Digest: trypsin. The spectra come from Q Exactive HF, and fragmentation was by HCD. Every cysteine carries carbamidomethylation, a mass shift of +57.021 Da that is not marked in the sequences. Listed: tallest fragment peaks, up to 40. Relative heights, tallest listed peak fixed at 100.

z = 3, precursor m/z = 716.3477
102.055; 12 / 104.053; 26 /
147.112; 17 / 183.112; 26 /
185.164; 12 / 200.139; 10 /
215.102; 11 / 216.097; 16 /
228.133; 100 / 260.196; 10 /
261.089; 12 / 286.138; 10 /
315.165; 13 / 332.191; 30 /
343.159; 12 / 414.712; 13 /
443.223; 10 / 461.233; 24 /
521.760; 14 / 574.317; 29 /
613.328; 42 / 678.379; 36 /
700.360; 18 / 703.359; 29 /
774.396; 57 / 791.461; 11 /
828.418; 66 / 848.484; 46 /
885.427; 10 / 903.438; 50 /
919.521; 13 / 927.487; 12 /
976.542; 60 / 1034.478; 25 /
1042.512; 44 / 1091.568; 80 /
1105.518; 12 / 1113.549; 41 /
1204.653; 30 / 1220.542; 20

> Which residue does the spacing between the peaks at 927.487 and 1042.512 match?
With a residue mass of 115.027, aspartate (D) matches the gap of 115.025.

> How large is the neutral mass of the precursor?
The value is 2146.021 Da, the product of (m/z − 1.00728) and 3.

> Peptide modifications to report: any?
The answer is no.

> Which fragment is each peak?
102.055 = immonium E; 104.053 = immonium M; 147.112 = y1+; 200.139 = y2-H2O+; 215.102 = internal VD; 216.097 = internal SQ; 228.133 = internal QV; 261.089 = internal ME; 286.138 = internal VDA; 315.165 = y3-NH3+; 332.191 = y3+; 343.159 = internal QVD; 414.712 = b7++; 443.223 = y4-H2O+; 461.233 = y4+; 521.760 = b9++; 574.317 = y5+; 613.328 = b5+; 700.360 = b6+; 703.359 = y6+; 774.396 = y7+; 828.418 = b7+; 885.427 = y8-H2O+; 903.438 = y8+; 927.487 = b8+; 1034.478 = y9+; 1042.512 = b9+; 1105.518 = y10+; 1113.549 = b10+; 1220.542 = y11+

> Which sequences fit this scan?
VRDLESQVDAMEAELENAK [almost certain, 99%]